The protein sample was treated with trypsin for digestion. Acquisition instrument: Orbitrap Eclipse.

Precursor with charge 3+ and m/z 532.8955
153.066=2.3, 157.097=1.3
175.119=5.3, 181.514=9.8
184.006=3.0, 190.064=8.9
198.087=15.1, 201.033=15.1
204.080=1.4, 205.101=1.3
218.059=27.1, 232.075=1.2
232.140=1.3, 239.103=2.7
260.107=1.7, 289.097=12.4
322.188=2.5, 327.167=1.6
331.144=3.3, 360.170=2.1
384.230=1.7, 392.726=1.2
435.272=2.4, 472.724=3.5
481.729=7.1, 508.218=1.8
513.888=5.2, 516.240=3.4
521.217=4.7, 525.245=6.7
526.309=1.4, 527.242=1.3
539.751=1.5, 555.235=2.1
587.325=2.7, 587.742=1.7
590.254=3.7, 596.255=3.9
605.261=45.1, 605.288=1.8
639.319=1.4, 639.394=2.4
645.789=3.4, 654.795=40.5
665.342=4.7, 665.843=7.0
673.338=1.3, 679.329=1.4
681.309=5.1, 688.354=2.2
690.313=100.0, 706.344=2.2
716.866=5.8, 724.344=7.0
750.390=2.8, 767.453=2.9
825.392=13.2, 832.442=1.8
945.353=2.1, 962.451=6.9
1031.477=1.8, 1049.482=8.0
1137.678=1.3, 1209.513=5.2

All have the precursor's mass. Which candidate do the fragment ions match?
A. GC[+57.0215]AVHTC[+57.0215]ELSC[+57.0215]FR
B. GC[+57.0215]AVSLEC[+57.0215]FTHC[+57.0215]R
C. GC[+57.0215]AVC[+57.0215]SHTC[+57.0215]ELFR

GC[+57.0215]AVC[+57.0215]SHTC[+57.0215]ELFR, choice C.

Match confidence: very strong
Explained peaks: 175.119 y1 +R | 322.188 y2 +F | 435.272 y3 +L | 724.344 y5 +C[+57.0215]E | 825.392 y6 +T | 962.451 y7 +H | 481.729 y7++ | 1049.482 y8 +S | 525.245 y8++ | 1209.513 y9 +C[+57.0215] | 605.261 y9++ | 654.795 y10++ +V | 690.313 y11++ +A | 513.888 y12+++ +C[+57.0215] | 218.059 b2 +GC[+57.0215] | 289.097 b3 +A | 472.724 y7-H2O++ | 1031.477 y8-H2O | 516.240 y8-H2O++ | 596.255 y9-H2O++ | 645.789 y10-H2O++ | 681.309 y11-H2O++ | 190.064 a2 | 204.080 internal C[+57.0215]A-CO | 232.075 internal C[+57.0215]A | 260.107 internal VC[+57.0215] | 331.144 internal C[+57.0215]AV